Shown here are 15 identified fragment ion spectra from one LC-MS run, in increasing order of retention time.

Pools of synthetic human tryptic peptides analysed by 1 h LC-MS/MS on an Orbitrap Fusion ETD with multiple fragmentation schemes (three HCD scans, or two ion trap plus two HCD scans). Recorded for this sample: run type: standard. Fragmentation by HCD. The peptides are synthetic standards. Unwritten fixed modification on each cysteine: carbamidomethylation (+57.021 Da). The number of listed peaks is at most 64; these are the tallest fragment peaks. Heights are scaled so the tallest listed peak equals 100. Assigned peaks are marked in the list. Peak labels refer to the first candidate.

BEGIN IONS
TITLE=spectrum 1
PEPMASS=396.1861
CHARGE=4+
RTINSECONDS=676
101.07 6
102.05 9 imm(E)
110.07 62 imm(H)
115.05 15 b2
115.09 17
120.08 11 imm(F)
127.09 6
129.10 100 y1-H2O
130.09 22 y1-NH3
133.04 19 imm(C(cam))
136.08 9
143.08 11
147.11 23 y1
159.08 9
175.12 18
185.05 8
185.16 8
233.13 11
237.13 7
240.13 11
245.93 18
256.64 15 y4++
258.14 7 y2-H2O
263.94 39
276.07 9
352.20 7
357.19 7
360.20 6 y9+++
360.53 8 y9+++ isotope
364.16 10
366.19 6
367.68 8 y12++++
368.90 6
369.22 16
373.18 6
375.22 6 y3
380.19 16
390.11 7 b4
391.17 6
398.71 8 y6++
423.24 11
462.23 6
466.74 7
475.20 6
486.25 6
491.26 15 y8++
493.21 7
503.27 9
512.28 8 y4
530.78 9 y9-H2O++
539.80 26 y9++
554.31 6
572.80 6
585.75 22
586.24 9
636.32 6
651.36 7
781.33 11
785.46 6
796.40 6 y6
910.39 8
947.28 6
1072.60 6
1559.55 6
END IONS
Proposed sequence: GGCDNPGKFHHVEK 0.99
Precursor mass error: -0.1 ppm
Intensity explained: 48%

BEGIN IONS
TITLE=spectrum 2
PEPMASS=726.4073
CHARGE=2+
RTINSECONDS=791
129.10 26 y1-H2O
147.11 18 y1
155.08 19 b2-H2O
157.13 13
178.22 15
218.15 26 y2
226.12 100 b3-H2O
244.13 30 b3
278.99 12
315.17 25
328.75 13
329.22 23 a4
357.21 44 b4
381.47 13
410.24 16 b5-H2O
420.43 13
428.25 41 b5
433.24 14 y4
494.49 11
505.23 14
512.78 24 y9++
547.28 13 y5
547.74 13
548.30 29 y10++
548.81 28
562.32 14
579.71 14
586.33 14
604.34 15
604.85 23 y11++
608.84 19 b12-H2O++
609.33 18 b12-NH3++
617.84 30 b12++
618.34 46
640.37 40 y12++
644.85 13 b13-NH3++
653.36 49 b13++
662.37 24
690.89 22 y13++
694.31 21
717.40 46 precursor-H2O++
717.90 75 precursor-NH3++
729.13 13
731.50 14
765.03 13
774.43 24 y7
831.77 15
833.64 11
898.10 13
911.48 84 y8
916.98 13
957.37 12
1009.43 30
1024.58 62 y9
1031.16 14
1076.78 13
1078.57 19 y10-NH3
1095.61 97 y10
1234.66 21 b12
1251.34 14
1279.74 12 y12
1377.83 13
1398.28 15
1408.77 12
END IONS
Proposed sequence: ATAIAIHRANSQAK 0.99
Precursor mass error: -0.3 ppm
Intensity explained: 67%

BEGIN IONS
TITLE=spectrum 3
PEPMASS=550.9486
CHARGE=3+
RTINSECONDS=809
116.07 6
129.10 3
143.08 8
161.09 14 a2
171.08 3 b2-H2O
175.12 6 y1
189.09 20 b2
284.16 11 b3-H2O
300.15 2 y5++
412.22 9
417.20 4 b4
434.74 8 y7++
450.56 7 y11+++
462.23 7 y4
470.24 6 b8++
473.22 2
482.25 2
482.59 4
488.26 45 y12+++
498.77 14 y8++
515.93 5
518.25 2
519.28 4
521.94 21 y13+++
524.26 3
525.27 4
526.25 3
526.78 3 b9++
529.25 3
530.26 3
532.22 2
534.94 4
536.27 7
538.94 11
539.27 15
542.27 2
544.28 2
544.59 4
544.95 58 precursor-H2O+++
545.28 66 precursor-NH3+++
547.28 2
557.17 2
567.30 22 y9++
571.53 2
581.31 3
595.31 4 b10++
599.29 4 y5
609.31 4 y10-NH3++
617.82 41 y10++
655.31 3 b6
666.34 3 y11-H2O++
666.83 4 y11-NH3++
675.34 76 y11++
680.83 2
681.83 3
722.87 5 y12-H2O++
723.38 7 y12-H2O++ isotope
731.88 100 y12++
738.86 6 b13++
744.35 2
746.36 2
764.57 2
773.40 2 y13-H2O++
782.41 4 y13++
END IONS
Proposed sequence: STLDTHQRIHTGER 0.99
Precursor mass error: +0.4 ppm
Intensity explained: 82%

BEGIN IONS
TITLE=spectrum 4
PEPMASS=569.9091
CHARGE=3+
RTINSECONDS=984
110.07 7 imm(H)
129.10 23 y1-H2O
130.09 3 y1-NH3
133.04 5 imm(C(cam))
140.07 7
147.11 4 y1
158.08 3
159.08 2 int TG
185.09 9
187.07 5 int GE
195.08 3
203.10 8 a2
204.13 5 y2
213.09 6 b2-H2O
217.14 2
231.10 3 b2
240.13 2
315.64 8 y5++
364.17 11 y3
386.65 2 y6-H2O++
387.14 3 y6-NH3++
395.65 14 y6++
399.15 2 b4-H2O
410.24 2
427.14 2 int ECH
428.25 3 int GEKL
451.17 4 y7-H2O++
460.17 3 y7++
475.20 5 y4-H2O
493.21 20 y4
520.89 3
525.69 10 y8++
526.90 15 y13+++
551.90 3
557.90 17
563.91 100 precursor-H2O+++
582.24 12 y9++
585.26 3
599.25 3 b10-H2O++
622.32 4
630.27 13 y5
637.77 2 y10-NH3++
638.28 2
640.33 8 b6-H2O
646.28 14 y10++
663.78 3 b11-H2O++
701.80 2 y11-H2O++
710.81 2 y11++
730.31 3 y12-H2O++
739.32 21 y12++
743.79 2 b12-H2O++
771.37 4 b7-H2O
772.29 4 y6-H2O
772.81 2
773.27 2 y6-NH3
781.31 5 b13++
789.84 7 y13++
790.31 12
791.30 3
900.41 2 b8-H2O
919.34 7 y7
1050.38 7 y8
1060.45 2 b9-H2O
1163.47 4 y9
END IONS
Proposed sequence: ETGEKLMECHECGK 0.99
Precursor mass error: -0.4 ppm
Intensity explained: 84%

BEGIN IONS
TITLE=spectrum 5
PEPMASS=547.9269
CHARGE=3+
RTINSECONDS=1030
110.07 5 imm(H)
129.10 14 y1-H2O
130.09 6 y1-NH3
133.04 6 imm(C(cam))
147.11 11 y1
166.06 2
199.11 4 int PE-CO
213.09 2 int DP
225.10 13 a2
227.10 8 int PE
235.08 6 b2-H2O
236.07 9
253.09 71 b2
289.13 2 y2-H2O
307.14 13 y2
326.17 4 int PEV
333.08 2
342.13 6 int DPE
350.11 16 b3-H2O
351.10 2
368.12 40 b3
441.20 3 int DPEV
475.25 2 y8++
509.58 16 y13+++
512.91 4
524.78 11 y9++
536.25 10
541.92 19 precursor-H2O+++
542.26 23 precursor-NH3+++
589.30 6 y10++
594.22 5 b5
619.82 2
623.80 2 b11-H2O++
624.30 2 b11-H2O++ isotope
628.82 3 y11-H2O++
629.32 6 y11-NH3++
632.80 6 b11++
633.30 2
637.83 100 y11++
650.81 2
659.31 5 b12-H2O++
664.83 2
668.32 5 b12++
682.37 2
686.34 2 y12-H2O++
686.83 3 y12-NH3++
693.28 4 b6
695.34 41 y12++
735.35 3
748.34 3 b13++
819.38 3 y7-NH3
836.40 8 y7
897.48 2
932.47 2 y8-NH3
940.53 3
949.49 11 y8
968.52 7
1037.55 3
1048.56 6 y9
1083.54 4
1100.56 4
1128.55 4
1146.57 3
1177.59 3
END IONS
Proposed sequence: DHDPEVLTRNSACK 0.99
Precursor mass error: +0.7 ppm
Intensity explained: 88%

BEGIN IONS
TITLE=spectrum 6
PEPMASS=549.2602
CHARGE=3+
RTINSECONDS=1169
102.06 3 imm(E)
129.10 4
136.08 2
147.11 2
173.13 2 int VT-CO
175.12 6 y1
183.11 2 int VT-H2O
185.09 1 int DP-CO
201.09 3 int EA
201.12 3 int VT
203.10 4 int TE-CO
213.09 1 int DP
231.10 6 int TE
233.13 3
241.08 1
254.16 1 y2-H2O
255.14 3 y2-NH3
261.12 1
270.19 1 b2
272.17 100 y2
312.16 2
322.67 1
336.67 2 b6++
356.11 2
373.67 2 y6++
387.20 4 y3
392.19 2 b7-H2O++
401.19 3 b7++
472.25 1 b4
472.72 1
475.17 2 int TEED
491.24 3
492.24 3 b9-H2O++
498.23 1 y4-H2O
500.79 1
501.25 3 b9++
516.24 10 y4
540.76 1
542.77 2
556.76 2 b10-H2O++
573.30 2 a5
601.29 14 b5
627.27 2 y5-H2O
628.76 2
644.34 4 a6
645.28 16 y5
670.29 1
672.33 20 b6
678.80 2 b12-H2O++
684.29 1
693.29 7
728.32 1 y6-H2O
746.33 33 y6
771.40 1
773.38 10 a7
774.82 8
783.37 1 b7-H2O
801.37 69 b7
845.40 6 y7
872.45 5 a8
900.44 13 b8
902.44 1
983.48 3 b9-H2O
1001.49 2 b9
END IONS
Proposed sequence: LRDSEAEVTEEDPR 0.99
Precursor mass error: -0.2 ppm
Intensity explained: 89%

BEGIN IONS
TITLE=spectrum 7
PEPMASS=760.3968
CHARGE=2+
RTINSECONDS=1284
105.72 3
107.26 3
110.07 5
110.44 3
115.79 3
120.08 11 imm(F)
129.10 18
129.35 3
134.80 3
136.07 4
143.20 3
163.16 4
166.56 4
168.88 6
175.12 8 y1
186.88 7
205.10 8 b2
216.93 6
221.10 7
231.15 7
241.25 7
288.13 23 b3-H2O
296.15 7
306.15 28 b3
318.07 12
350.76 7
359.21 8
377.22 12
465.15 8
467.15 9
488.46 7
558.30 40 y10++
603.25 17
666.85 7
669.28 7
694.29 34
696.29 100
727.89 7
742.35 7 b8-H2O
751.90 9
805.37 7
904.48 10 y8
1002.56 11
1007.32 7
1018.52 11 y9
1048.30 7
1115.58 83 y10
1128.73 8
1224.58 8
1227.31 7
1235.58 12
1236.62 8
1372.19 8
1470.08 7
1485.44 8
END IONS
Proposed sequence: FGTVPNGSTEKNIR 0.90
Precursor mass error: -0.0 ppm
Intensity explained: 34%

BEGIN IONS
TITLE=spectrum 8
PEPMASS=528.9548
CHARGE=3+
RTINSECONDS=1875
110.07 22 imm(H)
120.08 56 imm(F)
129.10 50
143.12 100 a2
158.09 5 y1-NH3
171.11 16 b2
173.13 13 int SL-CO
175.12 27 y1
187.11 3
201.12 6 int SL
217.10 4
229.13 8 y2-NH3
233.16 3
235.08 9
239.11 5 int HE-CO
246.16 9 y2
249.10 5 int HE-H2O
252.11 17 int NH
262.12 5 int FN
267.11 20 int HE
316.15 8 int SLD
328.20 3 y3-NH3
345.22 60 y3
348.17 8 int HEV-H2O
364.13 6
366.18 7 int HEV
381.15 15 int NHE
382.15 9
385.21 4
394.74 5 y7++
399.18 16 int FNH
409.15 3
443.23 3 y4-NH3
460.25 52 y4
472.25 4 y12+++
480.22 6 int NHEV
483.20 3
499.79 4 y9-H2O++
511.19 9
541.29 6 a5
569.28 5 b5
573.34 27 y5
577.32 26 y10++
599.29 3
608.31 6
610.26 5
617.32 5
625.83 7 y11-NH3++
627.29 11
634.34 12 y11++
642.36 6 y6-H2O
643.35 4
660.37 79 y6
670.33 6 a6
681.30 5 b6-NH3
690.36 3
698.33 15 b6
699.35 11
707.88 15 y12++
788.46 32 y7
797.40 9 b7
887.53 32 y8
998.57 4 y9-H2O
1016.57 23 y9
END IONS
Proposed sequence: GLFNHEVKSLDVAR 0.99
Precursor mass error: +0.4 ppm
Intensity explained: 84%

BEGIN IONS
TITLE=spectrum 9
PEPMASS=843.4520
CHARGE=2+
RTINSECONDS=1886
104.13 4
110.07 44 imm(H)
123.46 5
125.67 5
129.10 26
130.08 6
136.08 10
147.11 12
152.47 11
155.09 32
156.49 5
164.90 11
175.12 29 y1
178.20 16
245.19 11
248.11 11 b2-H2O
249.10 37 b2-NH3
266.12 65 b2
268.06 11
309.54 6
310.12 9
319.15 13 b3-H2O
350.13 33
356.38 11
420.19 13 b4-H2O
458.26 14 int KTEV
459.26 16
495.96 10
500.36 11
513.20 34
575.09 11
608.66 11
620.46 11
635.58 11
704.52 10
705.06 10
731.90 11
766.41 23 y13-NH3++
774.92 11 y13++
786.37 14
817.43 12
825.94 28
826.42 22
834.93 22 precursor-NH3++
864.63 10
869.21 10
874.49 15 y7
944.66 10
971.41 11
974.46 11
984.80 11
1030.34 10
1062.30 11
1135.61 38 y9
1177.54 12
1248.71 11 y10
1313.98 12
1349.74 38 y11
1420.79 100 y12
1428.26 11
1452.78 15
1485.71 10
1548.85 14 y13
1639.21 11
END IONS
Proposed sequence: HQATINFLKTEVER 0.99
Precursor mass error: -0.1 ppm
Intensity explained: 45%

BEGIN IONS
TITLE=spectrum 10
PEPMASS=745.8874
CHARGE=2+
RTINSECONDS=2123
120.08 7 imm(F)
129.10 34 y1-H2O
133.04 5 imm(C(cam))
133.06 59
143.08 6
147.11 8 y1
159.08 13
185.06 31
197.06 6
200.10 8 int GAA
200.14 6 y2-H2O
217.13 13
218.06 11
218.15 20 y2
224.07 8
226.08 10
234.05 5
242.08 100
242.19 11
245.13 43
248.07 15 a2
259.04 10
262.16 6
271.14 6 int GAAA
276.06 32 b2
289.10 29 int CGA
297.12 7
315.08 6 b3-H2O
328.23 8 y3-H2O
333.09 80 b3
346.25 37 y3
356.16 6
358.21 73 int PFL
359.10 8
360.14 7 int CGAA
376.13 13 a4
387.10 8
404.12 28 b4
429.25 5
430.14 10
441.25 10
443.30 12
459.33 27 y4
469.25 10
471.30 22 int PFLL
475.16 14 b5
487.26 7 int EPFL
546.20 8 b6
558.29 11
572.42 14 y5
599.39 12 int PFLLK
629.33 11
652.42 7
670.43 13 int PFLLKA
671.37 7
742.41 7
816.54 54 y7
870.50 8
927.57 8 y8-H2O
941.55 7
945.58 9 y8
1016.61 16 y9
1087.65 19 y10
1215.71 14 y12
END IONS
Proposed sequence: DCGAAAEPFLLKAK 0.99
Precursor mass error: +0.2 ppm
Intensity explained: 59%

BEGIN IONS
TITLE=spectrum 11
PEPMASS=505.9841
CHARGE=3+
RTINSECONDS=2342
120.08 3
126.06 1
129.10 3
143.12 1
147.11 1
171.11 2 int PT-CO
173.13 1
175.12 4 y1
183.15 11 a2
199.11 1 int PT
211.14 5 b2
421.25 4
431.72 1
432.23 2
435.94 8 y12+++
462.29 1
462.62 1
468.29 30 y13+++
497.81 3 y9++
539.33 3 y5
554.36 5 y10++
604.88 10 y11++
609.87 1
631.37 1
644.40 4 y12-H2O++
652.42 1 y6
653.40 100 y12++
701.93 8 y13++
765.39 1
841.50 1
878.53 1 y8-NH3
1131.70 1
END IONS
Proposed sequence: LPPTLVSRLPAPVR 0.98
Precursor mass error: +0.5 ppm
Intensity explained: 88%

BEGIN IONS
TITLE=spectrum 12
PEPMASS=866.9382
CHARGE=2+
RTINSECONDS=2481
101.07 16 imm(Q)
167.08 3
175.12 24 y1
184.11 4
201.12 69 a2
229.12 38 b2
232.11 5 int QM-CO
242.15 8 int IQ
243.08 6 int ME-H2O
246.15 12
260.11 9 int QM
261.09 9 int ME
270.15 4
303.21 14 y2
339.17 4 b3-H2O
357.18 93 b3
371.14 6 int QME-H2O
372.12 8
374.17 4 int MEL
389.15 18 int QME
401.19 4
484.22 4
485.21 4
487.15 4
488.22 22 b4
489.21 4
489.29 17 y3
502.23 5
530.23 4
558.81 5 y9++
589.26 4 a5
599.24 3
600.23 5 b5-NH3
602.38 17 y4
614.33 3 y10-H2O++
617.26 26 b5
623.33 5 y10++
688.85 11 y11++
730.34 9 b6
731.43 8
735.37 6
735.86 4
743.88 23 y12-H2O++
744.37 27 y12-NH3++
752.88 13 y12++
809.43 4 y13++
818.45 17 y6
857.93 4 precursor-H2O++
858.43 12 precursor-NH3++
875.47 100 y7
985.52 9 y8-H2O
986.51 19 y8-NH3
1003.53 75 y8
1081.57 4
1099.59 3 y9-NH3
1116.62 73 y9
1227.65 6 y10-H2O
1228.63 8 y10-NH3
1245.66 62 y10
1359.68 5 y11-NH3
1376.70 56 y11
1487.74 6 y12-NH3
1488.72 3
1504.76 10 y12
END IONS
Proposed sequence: DIQMELQGSELWKR 0.99
Precursor mass error: +0.3 ppm
Intensity explained: 92%

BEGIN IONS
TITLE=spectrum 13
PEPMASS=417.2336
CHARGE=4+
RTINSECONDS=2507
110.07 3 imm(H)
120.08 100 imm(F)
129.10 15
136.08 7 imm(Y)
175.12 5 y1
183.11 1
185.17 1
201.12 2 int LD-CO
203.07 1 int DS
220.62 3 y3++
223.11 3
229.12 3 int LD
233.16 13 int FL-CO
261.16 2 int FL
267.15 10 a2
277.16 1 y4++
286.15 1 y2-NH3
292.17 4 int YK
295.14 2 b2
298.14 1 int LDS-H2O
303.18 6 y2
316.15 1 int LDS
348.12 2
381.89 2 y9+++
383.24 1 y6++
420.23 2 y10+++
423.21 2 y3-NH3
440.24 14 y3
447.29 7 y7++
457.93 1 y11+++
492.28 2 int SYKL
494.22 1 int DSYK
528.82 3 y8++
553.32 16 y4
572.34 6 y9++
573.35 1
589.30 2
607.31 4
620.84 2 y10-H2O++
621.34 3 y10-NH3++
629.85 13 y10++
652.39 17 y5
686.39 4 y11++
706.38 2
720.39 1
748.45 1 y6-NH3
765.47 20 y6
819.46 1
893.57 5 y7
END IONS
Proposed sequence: FFLDSYKLVIHQR 0.99
Precursor mass error: +0.9 ppm
Intensity explained: 89%

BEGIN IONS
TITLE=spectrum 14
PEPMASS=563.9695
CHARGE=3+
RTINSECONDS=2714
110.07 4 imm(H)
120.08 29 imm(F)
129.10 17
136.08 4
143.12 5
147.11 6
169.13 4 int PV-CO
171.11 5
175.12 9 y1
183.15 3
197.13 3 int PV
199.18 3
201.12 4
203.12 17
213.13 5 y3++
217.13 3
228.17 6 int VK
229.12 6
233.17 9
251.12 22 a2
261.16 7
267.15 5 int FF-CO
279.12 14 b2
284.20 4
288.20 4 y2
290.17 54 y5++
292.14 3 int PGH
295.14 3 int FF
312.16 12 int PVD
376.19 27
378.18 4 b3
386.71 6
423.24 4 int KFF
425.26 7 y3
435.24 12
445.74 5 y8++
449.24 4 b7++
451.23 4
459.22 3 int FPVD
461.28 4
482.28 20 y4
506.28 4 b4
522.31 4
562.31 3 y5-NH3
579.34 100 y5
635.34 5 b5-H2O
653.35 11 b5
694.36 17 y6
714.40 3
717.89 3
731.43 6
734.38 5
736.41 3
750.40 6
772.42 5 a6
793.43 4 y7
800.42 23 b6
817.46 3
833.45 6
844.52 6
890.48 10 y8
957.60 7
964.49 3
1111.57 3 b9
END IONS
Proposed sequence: FMVKFFPVDPGHLR 0.99
Precursor mass error: +0.3 ppm
Intensity explained: 67%

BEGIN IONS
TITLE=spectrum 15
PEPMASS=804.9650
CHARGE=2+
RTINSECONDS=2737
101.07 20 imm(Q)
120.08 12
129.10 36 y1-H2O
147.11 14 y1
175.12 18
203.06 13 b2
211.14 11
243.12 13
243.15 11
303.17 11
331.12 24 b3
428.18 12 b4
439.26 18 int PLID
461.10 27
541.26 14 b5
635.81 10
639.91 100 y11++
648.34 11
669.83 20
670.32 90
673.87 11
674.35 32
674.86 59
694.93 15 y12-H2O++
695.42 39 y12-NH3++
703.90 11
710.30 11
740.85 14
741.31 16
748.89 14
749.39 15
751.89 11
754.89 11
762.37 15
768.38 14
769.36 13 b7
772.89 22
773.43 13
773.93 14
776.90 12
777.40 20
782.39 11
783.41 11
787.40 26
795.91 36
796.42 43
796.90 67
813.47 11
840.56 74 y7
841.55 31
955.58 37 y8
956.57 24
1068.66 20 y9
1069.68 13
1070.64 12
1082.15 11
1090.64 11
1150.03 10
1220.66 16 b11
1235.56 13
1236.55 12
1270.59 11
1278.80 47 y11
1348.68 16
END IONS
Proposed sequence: SDQPLIDPKLLLEK 0.99
Precursor mass error: +1.3 ppm
Intensity explained: 36%